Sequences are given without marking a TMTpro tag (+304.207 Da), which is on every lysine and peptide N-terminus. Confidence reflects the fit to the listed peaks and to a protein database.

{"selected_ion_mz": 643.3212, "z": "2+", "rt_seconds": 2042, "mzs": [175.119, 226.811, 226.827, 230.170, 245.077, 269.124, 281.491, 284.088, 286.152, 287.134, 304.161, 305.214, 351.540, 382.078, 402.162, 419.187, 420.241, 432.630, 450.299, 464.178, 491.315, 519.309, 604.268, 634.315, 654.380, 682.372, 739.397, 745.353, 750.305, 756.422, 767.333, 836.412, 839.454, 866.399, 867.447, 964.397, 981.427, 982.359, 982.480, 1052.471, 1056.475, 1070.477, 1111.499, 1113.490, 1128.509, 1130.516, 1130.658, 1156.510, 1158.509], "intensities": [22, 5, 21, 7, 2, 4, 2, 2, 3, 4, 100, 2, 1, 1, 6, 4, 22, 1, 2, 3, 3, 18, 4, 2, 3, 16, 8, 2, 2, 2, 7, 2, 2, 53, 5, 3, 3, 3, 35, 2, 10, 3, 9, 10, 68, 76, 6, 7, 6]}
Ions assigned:
mz,ion
175.12,y1
304.16,y2
419.19,y3
604.27,y5
767.33,y6
866.40,y7
420.24,b1
519.31,b2
682.37,b3
739.40,b4
867.45,b5
982.48,b6
286.15,y2-H2O
287.13,y2-NH3
402.16,y3-NH3
750.31,y6-NH3
491.32,a2
654.38,a3
839.45,a5
634.32,p-H2O++
245.08,DE internal
464.18,YGQD internal
305.21,whole tag
Peptide call: DVYGQDER
Certainty: 99%
PTMs: only the fixed ones
Monoisotopic mass: 1284.6271 Da
Precursor error: +0.6 ppm
Explained intensity: 56%
Bonds covered: 7 of 7
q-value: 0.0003
Source protein: Putative periplasmic protein YcbB (ycbB, Q6MNQ8)
Residues: 555-562
Species: Bdellovibrio bacteriovorus
Measured neutral mass: 1284.628 Da
Residues whose order the peaks leave open: none

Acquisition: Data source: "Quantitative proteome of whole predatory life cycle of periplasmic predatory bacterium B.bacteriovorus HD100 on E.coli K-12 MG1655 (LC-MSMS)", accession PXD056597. The sample comes from Bdellovibrio bacteriovorus HD100. The sample: strain: HD100 and K-12 MG1655; material: cell pellet; genotype: wild type; medium: Ca/HEPES buffer. Proteins were proteolysed with trypsin. Instrument used: Orbitrap Fusion Lumos.